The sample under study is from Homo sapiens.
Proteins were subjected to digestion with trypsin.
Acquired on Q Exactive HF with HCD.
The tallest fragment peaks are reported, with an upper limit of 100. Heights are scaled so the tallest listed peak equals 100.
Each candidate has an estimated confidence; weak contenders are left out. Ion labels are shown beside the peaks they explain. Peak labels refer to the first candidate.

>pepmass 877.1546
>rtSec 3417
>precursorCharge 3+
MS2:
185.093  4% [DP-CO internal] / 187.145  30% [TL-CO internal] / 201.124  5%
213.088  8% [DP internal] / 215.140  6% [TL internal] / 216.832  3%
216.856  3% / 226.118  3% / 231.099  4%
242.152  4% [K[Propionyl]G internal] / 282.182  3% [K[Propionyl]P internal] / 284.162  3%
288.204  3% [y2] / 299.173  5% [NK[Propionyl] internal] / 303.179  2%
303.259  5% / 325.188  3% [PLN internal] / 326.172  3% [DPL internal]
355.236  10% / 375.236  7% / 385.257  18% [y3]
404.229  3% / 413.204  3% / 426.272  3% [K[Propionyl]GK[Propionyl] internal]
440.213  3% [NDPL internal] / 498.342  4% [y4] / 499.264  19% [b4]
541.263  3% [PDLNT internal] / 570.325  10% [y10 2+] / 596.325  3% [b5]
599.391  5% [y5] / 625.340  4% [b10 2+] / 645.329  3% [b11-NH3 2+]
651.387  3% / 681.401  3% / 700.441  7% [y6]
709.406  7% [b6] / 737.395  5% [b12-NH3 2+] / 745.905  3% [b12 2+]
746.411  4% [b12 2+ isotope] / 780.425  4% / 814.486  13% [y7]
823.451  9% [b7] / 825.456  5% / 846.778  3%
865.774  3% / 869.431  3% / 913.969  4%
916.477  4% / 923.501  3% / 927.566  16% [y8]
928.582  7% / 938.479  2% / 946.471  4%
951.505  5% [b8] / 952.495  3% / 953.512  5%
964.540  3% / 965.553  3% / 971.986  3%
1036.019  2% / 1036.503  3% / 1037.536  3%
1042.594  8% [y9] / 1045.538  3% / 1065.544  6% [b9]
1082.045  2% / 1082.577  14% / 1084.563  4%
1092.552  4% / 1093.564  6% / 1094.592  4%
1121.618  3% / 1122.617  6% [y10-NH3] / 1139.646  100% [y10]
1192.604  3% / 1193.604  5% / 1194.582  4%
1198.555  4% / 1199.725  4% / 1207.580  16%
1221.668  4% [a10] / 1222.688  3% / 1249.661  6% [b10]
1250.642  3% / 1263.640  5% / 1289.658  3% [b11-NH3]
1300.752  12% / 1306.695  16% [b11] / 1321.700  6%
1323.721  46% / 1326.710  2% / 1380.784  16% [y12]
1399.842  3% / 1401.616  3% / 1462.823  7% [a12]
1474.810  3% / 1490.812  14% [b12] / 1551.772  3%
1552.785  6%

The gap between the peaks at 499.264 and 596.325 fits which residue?
The separation is 97.061, consistent with proline (P) at residue mass 97.053.

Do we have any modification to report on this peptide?
Yes, specifically propionylation on K10 and propionylation on K12.

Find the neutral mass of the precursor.
2628.442 Da, which is the difference m/z − 1.00728 multiplied by 3.

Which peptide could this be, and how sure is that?
LRNDPLNQNK[Propionyl]GK[Propionyl]PDLNTTLPIR, fairly confident

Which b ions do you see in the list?
b4, b5, b6, b7, b8, b9, b10, b11 and b12.

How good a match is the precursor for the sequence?
By calculation the m/z is 877.1522, which means an error of +2.7 ppm.

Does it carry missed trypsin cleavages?
n = 1; after R2.